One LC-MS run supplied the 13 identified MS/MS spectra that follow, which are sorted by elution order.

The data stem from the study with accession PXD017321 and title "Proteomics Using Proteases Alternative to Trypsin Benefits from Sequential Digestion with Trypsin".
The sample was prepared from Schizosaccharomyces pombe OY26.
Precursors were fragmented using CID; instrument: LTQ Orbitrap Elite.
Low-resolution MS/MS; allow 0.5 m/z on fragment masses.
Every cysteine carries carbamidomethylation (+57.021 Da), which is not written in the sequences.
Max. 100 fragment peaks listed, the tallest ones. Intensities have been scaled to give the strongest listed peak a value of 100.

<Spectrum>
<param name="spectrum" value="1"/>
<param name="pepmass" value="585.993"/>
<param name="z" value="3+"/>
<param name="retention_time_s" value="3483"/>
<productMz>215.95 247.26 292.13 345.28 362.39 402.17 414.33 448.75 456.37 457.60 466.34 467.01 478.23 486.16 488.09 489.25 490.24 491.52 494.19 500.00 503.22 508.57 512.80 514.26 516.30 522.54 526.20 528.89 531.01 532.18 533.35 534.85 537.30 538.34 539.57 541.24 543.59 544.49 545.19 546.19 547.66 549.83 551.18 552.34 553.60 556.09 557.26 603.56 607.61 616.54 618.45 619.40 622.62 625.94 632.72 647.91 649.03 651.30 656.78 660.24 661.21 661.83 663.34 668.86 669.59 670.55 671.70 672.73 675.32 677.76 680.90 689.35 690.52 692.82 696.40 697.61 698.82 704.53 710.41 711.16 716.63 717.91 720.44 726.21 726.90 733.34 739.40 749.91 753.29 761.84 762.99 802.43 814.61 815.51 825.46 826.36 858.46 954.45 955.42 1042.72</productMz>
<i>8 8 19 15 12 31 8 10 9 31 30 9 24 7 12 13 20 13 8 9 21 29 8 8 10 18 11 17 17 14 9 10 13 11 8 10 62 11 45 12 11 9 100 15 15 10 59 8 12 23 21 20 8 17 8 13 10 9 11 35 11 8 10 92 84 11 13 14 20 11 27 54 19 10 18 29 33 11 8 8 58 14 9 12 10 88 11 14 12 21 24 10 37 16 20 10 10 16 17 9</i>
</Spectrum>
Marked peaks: 362.39: y(3) +KQS, 490.24: y(4) +K, 618.45: y(5) +K, 689.35: y(6) +A, 802.43: y(7) +L, 466.34: y(8)(2+) +E, 531.01: y(9)(2+) +E, 668.86: y(11)(2+) +YL, 733.34: y(12)(2+) +K, 814.61: y(13)(2+) +Y, 543.59: y(13)(3+), 696.40: b(6), 825.46: b(7) +E, 954.45: b(8) +E, 761.84: b(13)(2+), 551.18: b(14)(3+) +Q, 215.95: y(2)-H2O, 292.13: b(3) or b(5)(2+), 402.17: y(7)(2+) or b(4)-H2O, 690.52: y(6)+i, 826.36: b(7)+i
Match: GAYKYLEELAKKKQS (99%)
Precursor neutral mass: 1754.957 Da

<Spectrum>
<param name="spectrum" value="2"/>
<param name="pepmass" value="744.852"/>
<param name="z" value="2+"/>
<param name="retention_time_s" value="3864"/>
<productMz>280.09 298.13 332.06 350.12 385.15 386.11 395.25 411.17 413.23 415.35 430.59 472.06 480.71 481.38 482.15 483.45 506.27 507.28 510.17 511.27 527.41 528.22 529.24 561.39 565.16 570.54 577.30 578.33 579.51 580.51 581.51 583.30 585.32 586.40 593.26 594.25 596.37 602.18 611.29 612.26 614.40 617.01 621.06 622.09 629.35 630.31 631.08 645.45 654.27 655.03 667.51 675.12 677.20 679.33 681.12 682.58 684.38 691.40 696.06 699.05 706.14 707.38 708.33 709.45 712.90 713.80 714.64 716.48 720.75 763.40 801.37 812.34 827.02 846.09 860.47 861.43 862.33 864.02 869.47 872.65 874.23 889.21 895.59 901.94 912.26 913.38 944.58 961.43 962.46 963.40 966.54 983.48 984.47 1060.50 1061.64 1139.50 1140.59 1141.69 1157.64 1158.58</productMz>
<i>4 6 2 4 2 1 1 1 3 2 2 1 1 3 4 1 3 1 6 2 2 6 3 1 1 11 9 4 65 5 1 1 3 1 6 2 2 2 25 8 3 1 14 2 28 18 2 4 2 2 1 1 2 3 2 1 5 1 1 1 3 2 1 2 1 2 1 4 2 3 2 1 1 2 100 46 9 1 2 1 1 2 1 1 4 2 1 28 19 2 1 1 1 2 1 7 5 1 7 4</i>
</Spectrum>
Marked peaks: 350.12: y(3) +PAY, 506.27: y(4) +R, 577.30: y(5) +A, 763.40: y(7) +GE, 860.47: y(8) +P, 961.43: y(9) +T, 481.38: y(9)(2+), 1060.50: y(10) +V, 1157.64: y(11) +P, 579.51: y(11)(2+), 528.22: b(5), 629.35: b(6) +T, 912.26: b(9) +PGE, 1139.50: b(11) +AR, 621.06: y(12)-H2O(2+), 510.17: b(5)-H2O, 611.29: b(6)-H2O, 570.54: y(11)-H2O(2+) or b(11)(2+), 507.28: y(4)+i, 511.27: b(5)-H2O+i, 578.33: y(5)+i, 861.43: y(8)+i, 913.38: b(9)+i, 962.46: y(9)+i, 1061.64: y(10)+i, 1158.58: y(11)+i
Match: DDTPVTPGEARPAY (99%)
Species: Schizosaccharomyces pombe; Precursor neutral mass: 1487.689 Da

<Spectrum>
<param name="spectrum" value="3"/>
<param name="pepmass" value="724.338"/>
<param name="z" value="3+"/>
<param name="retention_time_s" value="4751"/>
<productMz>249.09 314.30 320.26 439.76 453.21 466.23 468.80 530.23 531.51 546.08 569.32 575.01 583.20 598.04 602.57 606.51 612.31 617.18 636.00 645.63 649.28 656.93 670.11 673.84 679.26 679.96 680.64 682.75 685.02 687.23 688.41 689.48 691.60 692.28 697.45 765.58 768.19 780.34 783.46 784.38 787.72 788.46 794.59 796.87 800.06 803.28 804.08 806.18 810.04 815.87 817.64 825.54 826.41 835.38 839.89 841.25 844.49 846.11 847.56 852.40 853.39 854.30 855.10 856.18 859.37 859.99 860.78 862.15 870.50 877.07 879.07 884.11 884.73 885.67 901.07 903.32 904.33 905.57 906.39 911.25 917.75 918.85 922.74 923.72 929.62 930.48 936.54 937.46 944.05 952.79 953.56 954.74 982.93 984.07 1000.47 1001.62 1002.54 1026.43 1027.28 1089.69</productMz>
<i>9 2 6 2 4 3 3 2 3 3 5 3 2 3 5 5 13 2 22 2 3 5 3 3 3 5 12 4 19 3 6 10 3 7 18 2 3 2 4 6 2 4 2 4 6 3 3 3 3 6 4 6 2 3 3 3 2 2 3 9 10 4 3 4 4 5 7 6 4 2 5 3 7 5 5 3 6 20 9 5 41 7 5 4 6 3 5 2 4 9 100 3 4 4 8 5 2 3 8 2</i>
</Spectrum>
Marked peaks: 905.57: b(8), 853.39: b(15)(2+), 917.75: b(16)(2+) +E, 612.31: b(16)(3+), 952.79: b(17)(2+) +A, 636.00: b(17)(3+), 685.02: b(18)(3+) +F, 249.09: y(2)-H2O, 906.39: b(8)+i
Match: DACIAKM(ox)VPSKPMCVEAFT (99%)
Precursor neutral mass: 2169.992 Da

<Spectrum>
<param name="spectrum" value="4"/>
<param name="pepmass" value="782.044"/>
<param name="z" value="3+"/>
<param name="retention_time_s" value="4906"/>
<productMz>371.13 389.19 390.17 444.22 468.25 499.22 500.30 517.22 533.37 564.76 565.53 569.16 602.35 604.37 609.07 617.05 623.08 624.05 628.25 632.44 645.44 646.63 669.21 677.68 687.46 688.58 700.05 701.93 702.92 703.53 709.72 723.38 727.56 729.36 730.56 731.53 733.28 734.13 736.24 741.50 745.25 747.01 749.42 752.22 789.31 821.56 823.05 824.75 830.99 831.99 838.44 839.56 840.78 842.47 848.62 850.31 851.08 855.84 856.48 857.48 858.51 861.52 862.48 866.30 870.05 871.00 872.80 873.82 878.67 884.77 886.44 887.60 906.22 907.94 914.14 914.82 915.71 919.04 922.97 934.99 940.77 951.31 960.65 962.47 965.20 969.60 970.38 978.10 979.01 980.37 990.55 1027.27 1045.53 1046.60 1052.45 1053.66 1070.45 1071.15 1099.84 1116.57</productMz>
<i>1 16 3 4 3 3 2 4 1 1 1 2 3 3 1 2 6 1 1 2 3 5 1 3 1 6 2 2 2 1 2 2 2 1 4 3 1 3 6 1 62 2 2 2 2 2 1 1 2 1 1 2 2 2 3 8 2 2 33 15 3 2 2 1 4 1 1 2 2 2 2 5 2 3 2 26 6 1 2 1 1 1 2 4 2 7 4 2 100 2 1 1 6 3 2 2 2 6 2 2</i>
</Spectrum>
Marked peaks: 389.19: y(4), 517.22: y(5) +Q, 856.48: y(8) +PLE, 969.60: y(9) +I, 887.60: b(9), 688.58: b(13)(2+), 745.25: b(14)(2+) +I, 914.82: b(17)(2+) +PLE, 850.31: b(16)(2+) or y(16)-H2O(2+), 390.17: y(4)+i, 857.48: y(8)+i
Match: DEKAPSMGAKSLCIPLEQPSGE (90%)
Species: Schizosaccharomyces pombe; Precursor neutral mass: 2343.110 Da

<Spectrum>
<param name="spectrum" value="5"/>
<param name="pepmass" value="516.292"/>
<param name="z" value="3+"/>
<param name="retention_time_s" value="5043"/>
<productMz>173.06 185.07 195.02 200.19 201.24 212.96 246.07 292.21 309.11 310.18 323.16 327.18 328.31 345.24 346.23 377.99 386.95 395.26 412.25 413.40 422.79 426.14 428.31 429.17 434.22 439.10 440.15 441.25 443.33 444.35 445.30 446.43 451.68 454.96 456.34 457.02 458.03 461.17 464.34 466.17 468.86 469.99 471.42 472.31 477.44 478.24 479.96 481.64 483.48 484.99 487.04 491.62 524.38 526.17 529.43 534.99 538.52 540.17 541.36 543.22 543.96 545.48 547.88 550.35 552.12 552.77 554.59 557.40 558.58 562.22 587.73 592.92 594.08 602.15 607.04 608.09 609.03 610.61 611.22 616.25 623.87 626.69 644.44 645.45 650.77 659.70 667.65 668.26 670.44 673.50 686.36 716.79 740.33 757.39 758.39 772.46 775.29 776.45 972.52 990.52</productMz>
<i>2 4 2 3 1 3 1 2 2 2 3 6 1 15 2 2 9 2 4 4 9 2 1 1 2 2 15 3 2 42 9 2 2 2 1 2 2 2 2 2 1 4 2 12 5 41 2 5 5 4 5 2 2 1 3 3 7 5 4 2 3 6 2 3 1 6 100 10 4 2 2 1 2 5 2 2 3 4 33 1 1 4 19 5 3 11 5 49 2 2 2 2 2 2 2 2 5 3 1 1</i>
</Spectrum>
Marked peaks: 345.24: y(3) +ARV, 444.35: y(4) +V, 557.40: y(5) +L, 644.44: y(6) +S, 386.95: y(7)(2+) +K, 554.59: y(10)(2+) +TYA, 611.22: y(11)(2+) +L, 668.26: y(12)(2+) +N, 478.24: y(13)(3+) +P, 327.18: b(3) +DPN, 440.15: b(4) +L, 775.29: b(7) +TYA, 659.70: y(12)-NH3(2+), 686.36: b(6)-H2O, 185.07: a(2), 472.31: y(13)-H2O(3+) or y(13)-NH3(3+), 441.25: b(4)+i, 445.30: y(4)+i, 558.58: y(5)+i, 645.45: y(6)+i, 776.45: b(7)+i
Match: DPNLTYAKSLVARV (99%)
Species: Schizosaccharomyces pombe; Precursor neutral mass: 1545.854 Da

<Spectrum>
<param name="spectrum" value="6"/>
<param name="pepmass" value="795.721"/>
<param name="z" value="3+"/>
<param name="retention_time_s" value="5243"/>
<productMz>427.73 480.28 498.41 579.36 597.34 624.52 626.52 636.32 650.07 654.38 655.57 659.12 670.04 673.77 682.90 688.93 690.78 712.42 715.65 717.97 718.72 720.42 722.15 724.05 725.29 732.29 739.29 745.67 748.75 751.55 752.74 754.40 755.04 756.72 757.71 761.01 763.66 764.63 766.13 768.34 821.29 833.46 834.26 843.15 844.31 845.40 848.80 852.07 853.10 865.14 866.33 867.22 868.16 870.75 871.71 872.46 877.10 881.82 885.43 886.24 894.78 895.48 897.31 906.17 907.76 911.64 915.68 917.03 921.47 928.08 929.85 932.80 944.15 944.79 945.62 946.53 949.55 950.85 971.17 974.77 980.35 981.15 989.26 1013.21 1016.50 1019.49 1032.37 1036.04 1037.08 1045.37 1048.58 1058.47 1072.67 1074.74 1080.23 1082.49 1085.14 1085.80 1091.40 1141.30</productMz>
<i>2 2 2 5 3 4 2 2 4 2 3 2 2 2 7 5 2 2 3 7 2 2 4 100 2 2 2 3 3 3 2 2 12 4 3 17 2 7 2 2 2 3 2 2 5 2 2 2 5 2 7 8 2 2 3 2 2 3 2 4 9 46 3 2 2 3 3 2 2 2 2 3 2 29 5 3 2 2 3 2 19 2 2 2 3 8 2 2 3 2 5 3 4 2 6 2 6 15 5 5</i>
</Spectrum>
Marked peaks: 894.78: y(17)(2+), 944.79: y(18)(2+) +V, 724.05: y(21)(3+) +PLA, 597.34: b(6), 654.38: b(7) +G, 761.01: b(22)(3+), 980.35: y(19)(2+) or y(9)-NH3
Match: DTPLAVGFGVNTSEHFHQVGSVS (90%)
Species: Schizosaccharomyces pombe; Precursor neutral mass: 2384.141 Da

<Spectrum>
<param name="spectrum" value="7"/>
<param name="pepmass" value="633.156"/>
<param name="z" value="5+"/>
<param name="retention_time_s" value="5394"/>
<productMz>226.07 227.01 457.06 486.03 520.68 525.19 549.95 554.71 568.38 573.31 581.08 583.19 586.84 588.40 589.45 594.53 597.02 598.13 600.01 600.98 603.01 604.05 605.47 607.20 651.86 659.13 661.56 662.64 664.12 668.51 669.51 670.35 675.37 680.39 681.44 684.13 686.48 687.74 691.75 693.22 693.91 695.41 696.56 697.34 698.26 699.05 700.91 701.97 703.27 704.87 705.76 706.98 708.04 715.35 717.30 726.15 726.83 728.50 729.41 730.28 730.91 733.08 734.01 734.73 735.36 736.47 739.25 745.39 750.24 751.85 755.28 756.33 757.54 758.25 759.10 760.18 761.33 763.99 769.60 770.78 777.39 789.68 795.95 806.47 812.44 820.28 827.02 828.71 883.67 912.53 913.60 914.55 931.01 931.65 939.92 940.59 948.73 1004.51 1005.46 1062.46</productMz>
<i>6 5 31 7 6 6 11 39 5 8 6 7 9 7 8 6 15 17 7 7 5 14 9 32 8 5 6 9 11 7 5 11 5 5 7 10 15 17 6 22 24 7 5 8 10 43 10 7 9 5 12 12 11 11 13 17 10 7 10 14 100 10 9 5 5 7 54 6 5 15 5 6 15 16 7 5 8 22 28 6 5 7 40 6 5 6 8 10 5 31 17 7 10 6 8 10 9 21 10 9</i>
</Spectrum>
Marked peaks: 573.31: y(5), 686.48: y(6) +L, 912.53: y(8) +PE, 457.06: y(8)(2+), 693.22: y(18)(3+), 795.95: y(21)(3+) +GIH, 828.71: y(22)(3+) +V, 931.01: y(25)(3+) +GSY, 586.84: b(11)(2+), 739.25: b(14)(2+) +TGF, 668.51: y(6)-H2O, 226.07: b(2)-H2O, 948.73: b(17)(2+) or b(9), 913.60: y(8)+i
Match: DKKGSYVGIHSTGFRDFLLKPELLRAIT (90%)
Species: Schizosaccharomyces pombe; Precursor neutral mass: 3160.744 Da

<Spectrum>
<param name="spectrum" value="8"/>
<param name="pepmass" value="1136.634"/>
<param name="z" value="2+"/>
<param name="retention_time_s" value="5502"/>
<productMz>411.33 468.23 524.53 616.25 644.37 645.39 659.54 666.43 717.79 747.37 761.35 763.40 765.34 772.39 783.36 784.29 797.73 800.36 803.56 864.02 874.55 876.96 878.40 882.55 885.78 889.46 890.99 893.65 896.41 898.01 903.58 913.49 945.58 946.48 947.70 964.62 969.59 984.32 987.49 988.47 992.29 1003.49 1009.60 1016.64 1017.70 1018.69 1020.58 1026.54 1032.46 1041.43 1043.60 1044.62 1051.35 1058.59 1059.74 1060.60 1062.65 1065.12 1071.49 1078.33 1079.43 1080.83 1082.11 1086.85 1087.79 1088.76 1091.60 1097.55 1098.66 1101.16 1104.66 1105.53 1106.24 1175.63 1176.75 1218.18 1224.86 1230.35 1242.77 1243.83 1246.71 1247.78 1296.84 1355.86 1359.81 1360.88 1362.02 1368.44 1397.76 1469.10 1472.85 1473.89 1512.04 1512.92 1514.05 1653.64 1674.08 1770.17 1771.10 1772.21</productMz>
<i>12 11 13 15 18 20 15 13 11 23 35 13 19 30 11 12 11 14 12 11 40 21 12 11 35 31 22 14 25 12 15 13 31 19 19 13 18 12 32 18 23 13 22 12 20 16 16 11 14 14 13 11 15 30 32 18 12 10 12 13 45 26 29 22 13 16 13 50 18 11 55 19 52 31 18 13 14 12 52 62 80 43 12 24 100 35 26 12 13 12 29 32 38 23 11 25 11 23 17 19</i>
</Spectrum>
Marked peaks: 761.35: y(7), 889.46: y(8) +K, 1017.70: y(9) +K, 1104.66: y(10) +S, 1175.63: y(11) +A, 1246.71: y(12) +A, 1359.81: y(13) +L, 1472.85: y(14) +I, 1770.17: y(17) +PSL, 885.78: y(17)(2+), 1043.60: y(20)(2+) +TTN, 800.36: b(8), 913.49: b(9) +I, 1026.54: b(10) +L, 1097.55: b(11) +A, 783.36: b(8)-NH3, 896.41: b(9)-NH3, 772.39: a(8), 1018.69: y(9)+i, 1098.66: b(11)+i, 1105.53: y(10)+i, 1176.75: y(11)+i, 1247.78: y(12)+i, 1360.88: y(13)+i, 1473.89: y(14)+i, 1771.10: y(17)+i
Match: DATTNPSLILAASKKPQYAALV (99%)
Species: Schizosaccharomyces pombe; Precursor neutral mass: 2271.253 Da

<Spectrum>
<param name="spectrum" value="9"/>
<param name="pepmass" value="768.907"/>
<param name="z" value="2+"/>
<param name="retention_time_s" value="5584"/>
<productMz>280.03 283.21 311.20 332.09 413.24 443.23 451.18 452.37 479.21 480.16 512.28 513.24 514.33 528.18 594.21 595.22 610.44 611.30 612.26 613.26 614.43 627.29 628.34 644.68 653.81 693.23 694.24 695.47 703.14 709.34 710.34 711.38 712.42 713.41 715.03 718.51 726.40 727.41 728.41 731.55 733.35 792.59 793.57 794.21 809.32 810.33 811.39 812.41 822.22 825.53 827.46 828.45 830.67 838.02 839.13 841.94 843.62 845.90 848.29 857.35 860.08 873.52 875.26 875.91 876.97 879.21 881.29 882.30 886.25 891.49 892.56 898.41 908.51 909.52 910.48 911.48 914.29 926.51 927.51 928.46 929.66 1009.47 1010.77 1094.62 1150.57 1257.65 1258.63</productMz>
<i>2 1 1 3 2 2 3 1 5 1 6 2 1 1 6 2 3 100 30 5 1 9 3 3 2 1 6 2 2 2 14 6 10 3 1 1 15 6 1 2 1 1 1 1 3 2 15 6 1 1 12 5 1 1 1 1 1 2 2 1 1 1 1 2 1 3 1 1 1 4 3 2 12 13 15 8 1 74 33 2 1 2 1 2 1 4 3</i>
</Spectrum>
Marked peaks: 443.23: y(3) +YFN, 611.30: y(5) +PA, 710.34: y(6) +V, 811.39: y(7) +T, 910.48: y(8) +V, 627.29: b(6), 726.40: b(7) +V, 827.46: b(8) +T, 926.51: b(9) +V, 1257.65: b(12) +PAY, 594.21: y(5)-NH3, 610.44: b(6)-NH3, 709.34: b(7)-NH3, 908.51: b(9)-H2O, 909.52: b(9)-NH3, 595.22: y(5)-NH3+i, 612.26: y(5)+i, 628.34: b(6)+i, 727.41: b(7)+i, 812.41: y(7)+i, 828.45: b(8)+i, 911.48: y(8)+i, 927.51: b(9)+i, 1258.63: b(12)+i
Match: DVKNAVVTVPAYFN (99%)
Species: Schizosaccharomyces pombe; Precursor neutral mass: 1535.799 Da

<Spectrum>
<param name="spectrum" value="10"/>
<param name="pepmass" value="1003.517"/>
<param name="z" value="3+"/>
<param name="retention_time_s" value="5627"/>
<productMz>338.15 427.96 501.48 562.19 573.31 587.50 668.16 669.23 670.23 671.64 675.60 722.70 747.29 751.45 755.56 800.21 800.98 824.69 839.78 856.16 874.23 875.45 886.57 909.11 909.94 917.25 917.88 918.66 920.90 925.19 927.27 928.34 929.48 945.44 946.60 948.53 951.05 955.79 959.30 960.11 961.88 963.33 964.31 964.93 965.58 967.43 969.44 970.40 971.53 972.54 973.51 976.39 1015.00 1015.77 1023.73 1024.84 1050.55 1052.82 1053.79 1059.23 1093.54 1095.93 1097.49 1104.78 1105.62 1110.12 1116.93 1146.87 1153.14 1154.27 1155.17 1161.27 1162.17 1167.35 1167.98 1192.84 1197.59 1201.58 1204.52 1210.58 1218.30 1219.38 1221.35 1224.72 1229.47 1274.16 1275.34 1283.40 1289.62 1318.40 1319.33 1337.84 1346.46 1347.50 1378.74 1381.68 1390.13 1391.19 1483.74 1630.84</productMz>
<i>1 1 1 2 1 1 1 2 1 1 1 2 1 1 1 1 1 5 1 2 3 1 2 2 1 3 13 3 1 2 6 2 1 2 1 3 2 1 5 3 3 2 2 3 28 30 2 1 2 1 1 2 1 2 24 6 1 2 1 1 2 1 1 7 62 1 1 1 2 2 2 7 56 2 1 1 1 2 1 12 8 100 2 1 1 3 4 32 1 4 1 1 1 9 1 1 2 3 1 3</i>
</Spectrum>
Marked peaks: 562.19: y(6), 824.69: y(16)(2+), 874.23: y(17)(2+) +V, 917.88: y(18)(2+) +S, 1218.30: y(23)(2+), 1318.40: y(25)(2+) +AK, 965.58: y(28)(3+) +NSG, 1630.84: y(16)-NH3, 1210.58: y(23)-NH3(2+), 1023.73: y(20)(2+) or b(20)-H2O(2+)
Match: DNSGAKNLYIVSVFGTGARLNRLPAASCG (99%)
Species: Schizosaccharomyces pombe; Precursor neutral mass: 3007.529 Da

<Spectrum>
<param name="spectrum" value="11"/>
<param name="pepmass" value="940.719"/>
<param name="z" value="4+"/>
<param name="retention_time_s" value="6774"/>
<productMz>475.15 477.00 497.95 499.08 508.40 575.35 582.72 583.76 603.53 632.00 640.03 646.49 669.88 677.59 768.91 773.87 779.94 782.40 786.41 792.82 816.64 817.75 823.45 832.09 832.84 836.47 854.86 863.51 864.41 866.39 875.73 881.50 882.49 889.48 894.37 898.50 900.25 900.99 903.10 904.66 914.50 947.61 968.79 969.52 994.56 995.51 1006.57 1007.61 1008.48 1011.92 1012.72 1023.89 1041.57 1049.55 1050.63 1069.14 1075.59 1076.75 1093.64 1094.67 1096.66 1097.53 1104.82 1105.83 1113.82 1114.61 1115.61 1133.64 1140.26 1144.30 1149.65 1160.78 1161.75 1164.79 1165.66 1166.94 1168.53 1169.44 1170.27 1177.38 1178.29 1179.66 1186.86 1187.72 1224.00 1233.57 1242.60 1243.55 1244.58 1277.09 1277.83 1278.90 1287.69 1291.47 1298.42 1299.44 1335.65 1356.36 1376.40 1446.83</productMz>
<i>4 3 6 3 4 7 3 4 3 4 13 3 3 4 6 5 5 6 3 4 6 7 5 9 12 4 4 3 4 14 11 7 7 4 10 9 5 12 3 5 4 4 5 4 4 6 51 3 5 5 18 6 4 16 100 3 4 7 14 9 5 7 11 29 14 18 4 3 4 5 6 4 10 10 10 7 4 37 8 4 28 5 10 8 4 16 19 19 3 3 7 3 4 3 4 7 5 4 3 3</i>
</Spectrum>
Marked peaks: 575.35: y(6), 1179.66: y(11), 1049.55: y(20)(2+), 1113.82: y(21)(2+) +Q, 1242.60: y(23)(2+) +EQ, 782.40: b(6), 881.50: b(7) +V, 994.56: b(8) +L, 1093.64: b(9) +V, 1164.79: b(10) +A, 832.09: b(14)(2+), 875.73: b(15)(2+) +S, 1105.83: b(29)(3+), 866.39: y(24)(3+) or b(15)-H2O(2+), 1233.57: y(23)-NH3(2+) or y(23)-H2O(2+), 1094.67: b(9)+i, 1165.66: b(10)+i
Match: DYKTCNVLVAIEQQSPDIAQGLHYEKALEELGAG (99%)
Species: Schizosaccharomyces pombe; Precursor neutral mass: 3758.847 Da

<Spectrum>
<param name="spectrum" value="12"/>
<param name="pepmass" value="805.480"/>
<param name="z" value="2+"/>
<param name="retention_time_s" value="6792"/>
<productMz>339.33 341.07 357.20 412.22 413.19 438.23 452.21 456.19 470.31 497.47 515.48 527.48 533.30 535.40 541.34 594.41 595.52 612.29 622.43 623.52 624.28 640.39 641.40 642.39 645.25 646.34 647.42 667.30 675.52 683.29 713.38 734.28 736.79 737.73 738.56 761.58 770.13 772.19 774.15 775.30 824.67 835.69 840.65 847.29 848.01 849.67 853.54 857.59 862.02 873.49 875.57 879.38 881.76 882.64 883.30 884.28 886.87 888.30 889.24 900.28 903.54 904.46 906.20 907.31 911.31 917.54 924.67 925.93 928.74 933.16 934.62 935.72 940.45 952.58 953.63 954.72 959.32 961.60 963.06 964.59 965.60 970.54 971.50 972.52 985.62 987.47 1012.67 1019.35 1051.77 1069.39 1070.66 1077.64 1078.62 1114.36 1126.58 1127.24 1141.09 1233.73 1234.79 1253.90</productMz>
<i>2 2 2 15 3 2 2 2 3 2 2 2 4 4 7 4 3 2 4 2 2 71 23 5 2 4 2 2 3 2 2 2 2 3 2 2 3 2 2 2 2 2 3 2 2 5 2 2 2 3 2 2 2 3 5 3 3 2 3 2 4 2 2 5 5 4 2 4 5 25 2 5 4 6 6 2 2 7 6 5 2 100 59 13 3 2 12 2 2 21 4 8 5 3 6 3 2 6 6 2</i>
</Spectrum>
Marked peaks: 533.30: y(6), 646.34: y(7) +I, 873.49: y(10) +GGL, 970.54: y(11) +P, 470.31: b(4), 541.34: b(5) +A, 640.39: b(6) +V, 964.59: b(10), 1077.64: b(11) +I, 1233.73: b(13) +GV, 952.58: y(11)-H2O, 622.43: b(6)-H2O, 612.29: a(6), 641.40: b(6)+i, 965.60: b(10)+i, 971.50: y(11)+i, 1078.62: b(11)+i, 1234.79: b(13)+i
Match: DLKIAVPGGLIGVGTTV (99%)
Species: Schizosaccharomyces pombe; Precursor neutral mass: 1608.945 Da

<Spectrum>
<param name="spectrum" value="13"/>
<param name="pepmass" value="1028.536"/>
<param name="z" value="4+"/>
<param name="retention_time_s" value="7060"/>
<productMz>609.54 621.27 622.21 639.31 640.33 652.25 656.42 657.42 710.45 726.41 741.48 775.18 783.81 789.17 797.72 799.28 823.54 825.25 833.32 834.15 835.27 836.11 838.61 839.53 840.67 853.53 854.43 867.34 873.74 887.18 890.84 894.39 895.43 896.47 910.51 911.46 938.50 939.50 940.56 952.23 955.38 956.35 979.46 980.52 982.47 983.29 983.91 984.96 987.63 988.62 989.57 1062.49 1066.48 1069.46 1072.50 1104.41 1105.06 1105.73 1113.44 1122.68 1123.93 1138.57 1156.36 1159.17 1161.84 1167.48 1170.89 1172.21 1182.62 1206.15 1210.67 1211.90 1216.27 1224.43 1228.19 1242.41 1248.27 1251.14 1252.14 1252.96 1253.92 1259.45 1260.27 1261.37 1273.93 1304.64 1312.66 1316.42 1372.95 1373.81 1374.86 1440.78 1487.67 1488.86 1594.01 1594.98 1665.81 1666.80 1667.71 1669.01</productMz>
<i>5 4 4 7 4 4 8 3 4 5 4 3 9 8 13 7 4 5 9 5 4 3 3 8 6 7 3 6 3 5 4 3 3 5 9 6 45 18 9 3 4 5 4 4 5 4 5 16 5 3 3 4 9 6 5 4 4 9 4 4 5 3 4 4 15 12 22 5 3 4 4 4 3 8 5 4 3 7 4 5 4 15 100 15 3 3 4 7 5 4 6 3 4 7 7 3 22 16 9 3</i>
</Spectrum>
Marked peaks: 652.25: y(5), 799.28: y(6) +F, 1440.78: y(11), 1665.81: y(13) +PQ, 833.32: y(13)(2+), 1161.84: y(21)(2+), 1259.45: y(23)(2+) +PV, 726.41: b(6), 839.53: b(7) +L, 938.50: b(8) +V, 1594.01: b(14), 797.72: b(14)(2+), 1167.48: b(23)(2+), 910.51: a(8) or y(25)-NH3(3+), 939.50: b(8)+i, 1594.98: b(14)+i, 1666.80: y(13)+i
Match: DIELVRLVKNSVNIPVIASSGAGIPQHFEEVFKETDC (99%)
Species: Schizosaccharomyces pombe; Precursor neutral mass: 4110.115 Da